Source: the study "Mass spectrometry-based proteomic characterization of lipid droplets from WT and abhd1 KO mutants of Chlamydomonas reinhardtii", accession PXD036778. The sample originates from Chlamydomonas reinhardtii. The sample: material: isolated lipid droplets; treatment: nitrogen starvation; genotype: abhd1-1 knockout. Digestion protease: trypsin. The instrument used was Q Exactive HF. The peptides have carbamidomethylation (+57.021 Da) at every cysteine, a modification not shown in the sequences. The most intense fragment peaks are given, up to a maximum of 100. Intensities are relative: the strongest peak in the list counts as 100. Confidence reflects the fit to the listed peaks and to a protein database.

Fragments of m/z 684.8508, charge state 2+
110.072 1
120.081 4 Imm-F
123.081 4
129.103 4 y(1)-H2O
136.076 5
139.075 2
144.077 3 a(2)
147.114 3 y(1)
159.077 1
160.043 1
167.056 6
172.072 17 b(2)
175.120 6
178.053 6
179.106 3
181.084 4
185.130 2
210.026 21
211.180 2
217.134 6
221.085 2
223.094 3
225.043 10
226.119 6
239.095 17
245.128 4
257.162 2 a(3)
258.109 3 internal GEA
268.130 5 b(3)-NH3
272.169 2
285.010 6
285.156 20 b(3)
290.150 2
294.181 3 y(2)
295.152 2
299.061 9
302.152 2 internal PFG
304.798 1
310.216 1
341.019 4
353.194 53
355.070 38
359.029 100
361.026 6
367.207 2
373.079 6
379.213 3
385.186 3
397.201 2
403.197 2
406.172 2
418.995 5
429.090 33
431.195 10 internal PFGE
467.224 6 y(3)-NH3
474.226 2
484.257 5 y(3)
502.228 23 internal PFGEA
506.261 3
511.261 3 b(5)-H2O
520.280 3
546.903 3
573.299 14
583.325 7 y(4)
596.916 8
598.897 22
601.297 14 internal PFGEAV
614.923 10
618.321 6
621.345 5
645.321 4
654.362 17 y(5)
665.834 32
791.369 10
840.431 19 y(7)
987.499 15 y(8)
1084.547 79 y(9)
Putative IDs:
* NGIPFGEAVW[Trp->Kynurenin]FK, probability 0.90
PTMs: oxidation to kynurenine on W10 | Calculated mass: 1367.6874 Da | Mass error: -0.2 ppm | Order not fixed by the main ion series: N1-G2, G6-E7